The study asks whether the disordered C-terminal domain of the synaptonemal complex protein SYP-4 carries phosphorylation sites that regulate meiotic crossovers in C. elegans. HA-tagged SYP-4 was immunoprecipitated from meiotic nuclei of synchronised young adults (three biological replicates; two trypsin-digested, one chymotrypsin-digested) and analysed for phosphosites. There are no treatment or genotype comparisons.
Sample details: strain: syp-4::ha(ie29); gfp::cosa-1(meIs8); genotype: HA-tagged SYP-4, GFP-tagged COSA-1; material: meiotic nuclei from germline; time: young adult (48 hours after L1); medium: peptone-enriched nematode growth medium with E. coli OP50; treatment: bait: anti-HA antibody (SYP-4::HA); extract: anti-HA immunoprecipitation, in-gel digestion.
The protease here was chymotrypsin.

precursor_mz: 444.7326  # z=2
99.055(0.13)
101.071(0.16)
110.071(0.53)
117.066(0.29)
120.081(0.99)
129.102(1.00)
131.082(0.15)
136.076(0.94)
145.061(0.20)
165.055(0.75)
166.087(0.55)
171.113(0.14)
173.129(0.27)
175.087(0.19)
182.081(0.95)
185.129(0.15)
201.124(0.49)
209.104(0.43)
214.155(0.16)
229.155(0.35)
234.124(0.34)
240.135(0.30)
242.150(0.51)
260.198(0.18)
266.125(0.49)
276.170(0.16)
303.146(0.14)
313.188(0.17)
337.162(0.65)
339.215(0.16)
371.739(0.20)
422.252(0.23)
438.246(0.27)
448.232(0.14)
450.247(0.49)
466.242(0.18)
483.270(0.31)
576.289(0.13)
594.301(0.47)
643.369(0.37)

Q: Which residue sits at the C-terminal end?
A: Tyrosine, symbol Y.

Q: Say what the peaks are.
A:
* 101.071 = imm. Q
* 110.071 = imm. H
* 117.066 = a(2)
* 136.076 = imm. Y
* 145.061 = b(2)
* 182.081 = y(1)
* 240.135 = b(3)-H2O
* 337.162 = int(AHQ)
* 438.246 = a(5)
* 448.232 = b(5)-H2O
* 450.247 = int(LAHQ)
* 466.242 = b(5)
* 576.289 = b(6)-H2O
* 594.301 = b(6)

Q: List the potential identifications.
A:
* GSLAHQIY (prob. 98%)

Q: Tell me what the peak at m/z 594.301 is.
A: The ion b(6) accounts for m/z 594.301: the first 6 residues (GSLAHQ), charge 1+.